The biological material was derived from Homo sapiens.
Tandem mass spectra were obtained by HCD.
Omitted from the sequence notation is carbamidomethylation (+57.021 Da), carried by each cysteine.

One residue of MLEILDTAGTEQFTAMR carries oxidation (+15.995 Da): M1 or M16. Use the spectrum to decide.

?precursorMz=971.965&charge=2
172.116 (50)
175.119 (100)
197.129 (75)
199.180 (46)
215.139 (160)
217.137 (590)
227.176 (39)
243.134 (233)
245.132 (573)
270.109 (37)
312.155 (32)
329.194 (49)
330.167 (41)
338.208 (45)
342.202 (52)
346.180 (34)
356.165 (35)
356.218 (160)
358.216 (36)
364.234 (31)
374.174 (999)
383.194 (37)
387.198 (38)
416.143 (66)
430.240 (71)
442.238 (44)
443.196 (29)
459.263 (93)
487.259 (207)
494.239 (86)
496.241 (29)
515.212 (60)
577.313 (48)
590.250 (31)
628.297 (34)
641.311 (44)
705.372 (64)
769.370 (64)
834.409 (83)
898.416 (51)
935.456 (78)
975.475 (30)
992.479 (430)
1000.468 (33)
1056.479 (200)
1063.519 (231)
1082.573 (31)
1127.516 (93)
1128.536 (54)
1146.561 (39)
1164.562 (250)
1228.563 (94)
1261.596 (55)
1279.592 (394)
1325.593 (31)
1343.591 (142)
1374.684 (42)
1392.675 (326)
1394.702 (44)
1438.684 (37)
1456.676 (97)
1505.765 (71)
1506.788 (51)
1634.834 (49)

M16 is the site: MLEILDTAGTEQFTAM[Oxidation]R. The fragment evidence, b2 at 245.132, b3 at 374.174 and b4 at 487.259, agrees with M16 but not with M1.

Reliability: 99%
Interpreted peaks: 374.174 [b3], 217.137 [a2], 245.132 [b2], 992.479 [y9-CH4SO], 1279.592 [y12-CH4SO], 1392.675 [y13-CH4SO], 1164.562 [y11-CH4SO], 243.134 [internal LE], 1063.519 [y10-CH4SO], 487.259 [b4], 1056.479 [y9], 215.139 [internal LE-CO], 356.218 [internal LEI], 1343.591 [y12], 175.119 [y1], 1456.676 [y13], 1228.563 [y11], 1127.516 [y10], 459.263 [a4], 494.239 [y4], 834.409 [y7-CH4SO], 935.456 [y8-CH4SO], 1505.765 [y14-CH4SO], 430.240 [y4-CH4SO], 769.370 [y6], 705.372 [y6-CH4SO], 342.202 [internal ILD], 898.416 [y7], 329.194 [y3-CH4SO], 577.313 [y5-CH4SO], 199.180 [internal IL-CO], 338.208 [internal LEI-H2O], 641.311 [y5], 330.167 [internal LDT], 227.176 [internal IL], 356.165 [b3-H2O], 346.180 [a3], 312.155 [internal LDT-H2O]